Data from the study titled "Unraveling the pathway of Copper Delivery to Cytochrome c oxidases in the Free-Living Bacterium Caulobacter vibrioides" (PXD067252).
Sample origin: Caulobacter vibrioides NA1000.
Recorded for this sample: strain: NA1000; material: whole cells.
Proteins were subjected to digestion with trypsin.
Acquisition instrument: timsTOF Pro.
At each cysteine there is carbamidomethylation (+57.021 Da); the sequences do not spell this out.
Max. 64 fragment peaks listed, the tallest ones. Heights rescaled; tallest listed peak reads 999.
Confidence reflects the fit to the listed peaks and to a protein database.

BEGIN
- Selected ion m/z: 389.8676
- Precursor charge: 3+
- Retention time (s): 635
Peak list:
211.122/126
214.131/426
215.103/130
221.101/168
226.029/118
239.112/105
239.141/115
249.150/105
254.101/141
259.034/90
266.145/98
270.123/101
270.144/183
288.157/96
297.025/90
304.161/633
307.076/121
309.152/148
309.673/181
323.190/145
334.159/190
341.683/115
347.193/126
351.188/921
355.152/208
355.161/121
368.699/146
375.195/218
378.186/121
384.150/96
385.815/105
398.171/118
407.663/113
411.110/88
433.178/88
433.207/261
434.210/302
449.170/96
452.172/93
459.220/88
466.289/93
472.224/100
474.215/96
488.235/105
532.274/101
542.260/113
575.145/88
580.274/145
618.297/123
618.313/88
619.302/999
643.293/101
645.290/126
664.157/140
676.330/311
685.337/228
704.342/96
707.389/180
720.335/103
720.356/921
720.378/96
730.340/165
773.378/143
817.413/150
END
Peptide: GRHPTSVEER
Conf.: 99%
Competing matches: none in contention
PTMs: none
Molecular formula: C47H78N18O17
Monoisotopic mass: 1166.5792 Da
Precursor mass error: +1.5 ppm
Backbone bonds with an ion: 7 of 9
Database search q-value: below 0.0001
Species: Caulobacter vibrioides
Neutral mass: 1166.581 Da
Residues the ladder does not order: G1-R2, E9-R10
Assignments:
ion	m/z
b2	214.13
b5-H2O^2+	266.15
int. TSV-H2O	270.14
int. TSV	288.16
y2	304.16
a3	323.19
b3-NH3	334.16
b3	351.19
y3	433.21
b9-H2O^2+	488.24
y4	532.27
b6-H2O	618.31
y5	619.30
int. PTSVEE	643.29
y6	720.36
y7	817.41